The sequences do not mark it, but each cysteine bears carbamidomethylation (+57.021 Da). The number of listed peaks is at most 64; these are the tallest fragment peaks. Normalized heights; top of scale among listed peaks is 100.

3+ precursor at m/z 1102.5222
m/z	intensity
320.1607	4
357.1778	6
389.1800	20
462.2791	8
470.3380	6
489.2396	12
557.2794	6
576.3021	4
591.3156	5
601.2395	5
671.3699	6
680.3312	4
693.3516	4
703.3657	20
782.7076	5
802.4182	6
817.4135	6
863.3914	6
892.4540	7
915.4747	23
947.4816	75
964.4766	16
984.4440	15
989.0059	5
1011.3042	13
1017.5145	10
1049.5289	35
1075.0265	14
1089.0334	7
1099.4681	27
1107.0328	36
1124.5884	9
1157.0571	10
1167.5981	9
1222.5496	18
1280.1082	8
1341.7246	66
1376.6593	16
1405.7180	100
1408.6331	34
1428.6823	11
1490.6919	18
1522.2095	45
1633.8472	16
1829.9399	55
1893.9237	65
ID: YVGGIEEDMVDGFPYEVPEEYRNM[Oxidation]PLLK, 90%
Chemical formula: C149H221N33O48S2
Calculated monoisotopic mass: 3304.5308 Da
Precursor mass error: +4.2 ppm
Backbone bonds with an ion: 10 of 27
Order not shown by the fragments: Y1-V2, G4-I5, E6-D8, M9-V10, G12-F13, P14-Y15, E16-V17, P18-M24, P25-K28
Peak identities:
mz,ion
470.3380,y4
1405.7180,y11
703.3657,y11^2
1633.8472,y13
817.4135,y13^2
1893.9237,y15
947.4816,y15^2
1049.5289,y17^2
1107.0328,y18^2
1408.6331,y23^2
1522.2095,y26^2
320.1607,b3
863.3914,b8
1341.7246,y11-CH4SO
1829.9399,y15-CH4SO
915.4747,y15-CH4SO^2
357.1778,int GGIE

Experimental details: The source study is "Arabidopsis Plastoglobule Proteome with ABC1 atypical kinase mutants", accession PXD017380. Organism: Arabidopsis thaliana. Conditions of this sample: strain: Col-0; time: 2.5 weeks growth; medium: soil, 16 hour photoperiod. Digestion was done with trypsin. Instrument used: Q Exactive.